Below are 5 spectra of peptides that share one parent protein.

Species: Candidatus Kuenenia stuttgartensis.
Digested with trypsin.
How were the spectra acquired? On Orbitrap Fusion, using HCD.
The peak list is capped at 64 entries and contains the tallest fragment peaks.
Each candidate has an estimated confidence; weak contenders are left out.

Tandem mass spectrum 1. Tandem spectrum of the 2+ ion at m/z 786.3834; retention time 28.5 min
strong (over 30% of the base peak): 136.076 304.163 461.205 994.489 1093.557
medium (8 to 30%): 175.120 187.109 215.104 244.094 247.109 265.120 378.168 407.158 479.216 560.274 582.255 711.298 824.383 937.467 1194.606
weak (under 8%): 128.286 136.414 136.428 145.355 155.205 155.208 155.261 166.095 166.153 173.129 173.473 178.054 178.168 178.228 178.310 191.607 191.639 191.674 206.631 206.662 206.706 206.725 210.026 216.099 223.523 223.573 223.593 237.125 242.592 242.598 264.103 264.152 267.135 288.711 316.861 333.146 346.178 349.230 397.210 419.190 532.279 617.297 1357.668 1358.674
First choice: DVYTVGLIEYDER
Reliability: 99%
Other candidates: -
What each peak is: 136.076 [imm. Y] | 175.120 [y(1)+] | 187.109 [a(2)+] | 215.104 [b(2)+] | 237.125 [internal YT-CO] | 247.109 [internal YT-H2O] | 265.120 [internal YT] | 304.163 [y(2)+] | 378.168 [b(3)+] | 419.190 [y(3)+] | 461.205 [b(4)-H2O+] | 479.216 [b(4)+] | 560.274 [b(5)-H2O+] | 582.255 [y(4)+] | 617.297 [b(6)-H2O+] | 711.298 [y(5)+] | 824.383 [y(6)+] | 937.467 [y(7)+] | 994.489 [y(8)+] | 1093.557 [y(9)+] | 1194.606 [y(10)+] | 1357.668 [y(11)+] | 1358.674 [y(11)+ iso1]

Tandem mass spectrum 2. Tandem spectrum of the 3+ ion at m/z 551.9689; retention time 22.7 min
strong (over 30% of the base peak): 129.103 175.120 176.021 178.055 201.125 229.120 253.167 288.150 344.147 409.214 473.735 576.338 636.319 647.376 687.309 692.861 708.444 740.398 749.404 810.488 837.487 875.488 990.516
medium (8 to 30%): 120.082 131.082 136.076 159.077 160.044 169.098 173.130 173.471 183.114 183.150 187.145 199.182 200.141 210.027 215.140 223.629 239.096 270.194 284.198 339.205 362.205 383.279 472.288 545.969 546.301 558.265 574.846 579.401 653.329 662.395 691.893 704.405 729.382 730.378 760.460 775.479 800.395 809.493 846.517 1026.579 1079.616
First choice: IRIPVEELEERDR
Reliability: 99%
Other candidates: -
What each peak is: 175.120 [y(1)+] | 201.125 [internal VE-CO] | 223.629 [y(3)++] | 229.120 [internal VE] | 253.167 [b(2)-NH3+] | 270.194 [b(2)+] | 288.150 [y(4)++] | 383.279 [b(3)+] | 409.214 [y(6)++] | 473.735 [y(7)++] | 545.969 [precursor-H2O+++] | 546.301 [precursor-NH3+++] | 558.265 [y(4)-NH3+] | 579.401 [b(5)+] | 636.319 [y(10)++] | 687.309 [y(5)-NH3+] | 692.861 [y(11)++] | 708.444 [b(6)+] | 740.398 [b(12)++] | 800.395 [y(6)-NH3+] | 809.493 [a(7)+] | 837.487 [b(7)+] | 1079.616 [b(9)+]

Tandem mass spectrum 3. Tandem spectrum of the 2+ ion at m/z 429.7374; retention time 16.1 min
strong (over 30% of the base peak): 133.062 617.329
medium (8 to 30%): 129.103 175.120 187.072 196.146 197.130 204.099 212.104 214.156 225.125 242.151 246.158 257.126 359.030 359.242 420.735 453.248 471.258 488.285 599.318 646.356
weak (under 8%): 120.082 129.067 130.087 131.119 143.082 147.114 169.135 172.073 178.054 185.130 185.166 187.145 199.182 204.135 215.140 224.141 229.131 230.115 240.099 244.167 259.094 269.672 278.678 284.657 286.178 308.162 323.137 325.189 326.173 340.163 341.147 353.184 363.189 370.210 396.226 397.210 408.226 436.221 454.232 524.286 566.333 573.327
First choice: QIEELAR
Reliability: 99%
Other candidates: -
What each peak is: 175.120 [y(1)+] | 214.156 [a(2)+] | 224.141 [b(2)-H2O+] | 225.125 [b(2)-NH3+] | 229.131 [y(2)-NH3+] | 242.151 [b(2)+] | 246.158 [y(2)+] | 353.184 [b(3)-H2O+] | 359.242 [y(3)+] | 420.735 [precursor-H2O++] | 471.258 [y(4)-NH3+] | 488.285 [y(4)+] | 599.318 [y(5)-H2O+] | 617.329 [y(5)+]

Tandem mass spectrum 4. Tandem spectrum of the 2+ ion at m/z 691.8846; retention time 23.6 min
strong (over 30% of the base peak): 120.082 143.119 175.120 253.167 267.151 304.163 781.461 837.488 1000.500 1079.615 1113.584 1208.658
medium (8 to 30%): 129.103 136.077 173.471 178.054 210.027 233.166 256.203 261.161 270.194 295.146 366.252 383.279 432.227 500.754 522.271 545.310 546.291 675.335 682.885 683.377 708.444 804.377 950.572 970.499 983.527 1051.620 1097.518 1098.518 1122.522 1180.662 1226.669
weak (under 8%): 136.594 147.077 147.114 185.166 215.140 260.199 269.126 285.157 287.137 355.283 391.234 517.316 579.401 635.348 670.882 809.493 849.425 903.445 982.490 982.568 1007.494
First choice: IRIPVEELEER
Reliability: 99%
Other candidates: -
What each peak is: 175.120 [y(1)+] | 253.167 [b(2)-NH3+] | 270.194 [b(2)+] | 287.137 [y(2)-NH3+] | 304.163 [y(2)+] | 355.283 [a(3)+] | 366.252 [b(3)-NH3+] | 383.279 [b(3)+] | 500.754 [y(8)++] | 546.291 [y(4)+] | 579.401 [b(5)+] | 635.348 [y(10)++] | 675.335 [y(5)+] | 682.885 [precursor-H2O++] | 683.377 [precursor-NH3++] | 708.444 [b(6)+] | 804.377 [y(6)+] | 809.493 [a(7)+] | 837.488 [b(7)+] | 903.445 [y(7)+] | 950.572 [b(8)+] | 982.490 [y(8)-H2O+] | 1000.500 [y(8)+] | 1051.620 [a(9)+] | 1079.615 [b(9)+] | 1113.584 [y(9)+] | 1180.662 [a(10)+] | 1208.658 [b(10)+]

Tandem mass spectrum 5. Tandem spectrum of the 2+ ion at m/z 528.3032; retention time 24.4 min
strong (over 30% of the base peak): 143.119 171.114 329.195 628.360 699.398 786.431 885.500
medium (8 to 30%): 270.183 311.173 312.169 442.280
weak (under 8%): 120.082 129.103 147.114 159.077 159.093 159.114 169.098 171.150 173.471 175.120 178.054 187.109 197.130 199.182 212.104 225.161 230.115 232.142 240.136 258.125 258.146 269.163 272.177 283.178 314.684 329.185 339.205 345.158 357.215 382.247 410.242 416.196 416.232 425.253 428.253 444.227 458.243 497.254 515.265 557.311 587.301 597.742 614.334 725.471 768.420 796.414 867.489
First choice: AVVSAWIPGR
Reliability: 99%
Other candidates: -
What each peak is: 143.119 [a(2)+] | 159.077 [internal SA] | 159.093 [imm. W] | 159.114 [internal VS-CO] | 169.098 [internal VS-H2O] | 171.114 [b(2)+] | 175.120 [y(1)+] | 187.109 [internal VS] | 232.142 [y(2)+] | 240.136 [internal VSA-H2O] | 258.125 [internal AW] | 258.146 [internal VSA] | 270.183 [b(3)+] | 312.169 [y(3)-NH3+] | 314.684 [y(5)++] | 329.195 [y(3)+] | 339.205 [b(4)-H2O+] | 345.158 [internal SAW] | 357.215 [b(4)+] | 410.242 [b(5)-H2O+] | 425.253 [y(4)-NH3+] | 428.253 [b(5)+] | 442.280 [y(4)+] | 444.227 [internal VSAW] | 458.243 [internal SAWI] | 614.334 [b(6)+] | 628.360 [y(5)+] | 699.398 [y(6)+] | 768.420 [y(7)-H2O+] | 786.431 [y(7)+] | 867.489 [y(8)-H2O+] | 885.500 [y(8)+]

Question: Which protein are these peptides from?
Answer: Uncharacterized protein (KsCSTR_31700, Q1Q4X4, Kuenenia stuttgartiensis).

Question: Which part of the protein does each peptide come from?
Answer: DVYTVGLIEYDER (131-143), AVVSAWIPGR (146-155), QIEELAR (231-237), IRIPVEELEER (354-364), IRIPVEELEERDR (354-366).

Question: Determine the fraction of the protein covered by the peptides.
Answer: 43/659 residues (7%).